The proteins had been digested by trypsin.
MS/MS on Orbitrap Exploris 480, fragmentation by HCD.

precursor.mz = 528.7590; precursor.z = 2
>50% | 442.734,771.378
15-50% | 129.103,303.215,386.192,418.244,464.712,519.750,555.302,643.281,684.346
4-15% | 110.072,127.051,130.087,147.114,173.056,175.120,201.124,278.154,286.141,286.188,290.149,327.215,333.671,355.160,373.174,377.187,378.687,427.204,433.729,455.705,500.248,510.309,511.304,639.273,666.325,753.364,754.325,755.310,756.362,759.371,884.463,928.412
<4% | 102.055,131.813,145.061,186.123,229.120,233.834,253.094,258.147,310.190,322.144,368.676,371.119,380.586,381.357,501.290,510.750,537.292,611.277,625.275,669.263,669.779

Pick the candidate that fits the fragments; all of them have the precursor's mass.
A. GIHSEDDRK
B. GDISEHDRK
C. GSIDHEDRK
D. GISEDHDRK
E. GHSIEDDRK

It's B: GDISEHDRK. Matched b and y ions stand at 6 for A, 16 for B, 10 for C, 9 for D and 6 for E.

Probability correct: 0.99
Labelled peaks: 147.114 is y1; 303.215 is y2; 418.244 is y3; 555.302 is y4; 278.154 is y4++; 684.346 is y5; 771.378 is y6; 386.192 is y6++; 884.463 is y7; 442.734 is y7++; 500.248 is y8++; 173.056 is b2; 286.141 is b3; 373.174 is b4; 639.273 is b6; 455.705 is b8++; 129.103 is y1-H2O; 130.087 is y1-NH3; 286.188 is y2-NH3; 537.292 is y4-H2O; 333.671 is y5-H2O++; 753.364 is y6-H2O; 377.187 is y6-H2O++; 433.729 is y7-H2O++; 355.160 is b4-H2O; 145.061 is a2; 258.147 is a3; 611.277 is a6; 519.750 is parent-H2O++; 201.124 is internal IS; 229.120 is internal DI; 253.094 is internal HD; 102.055 is Imm-E; 110.072 is Imm-H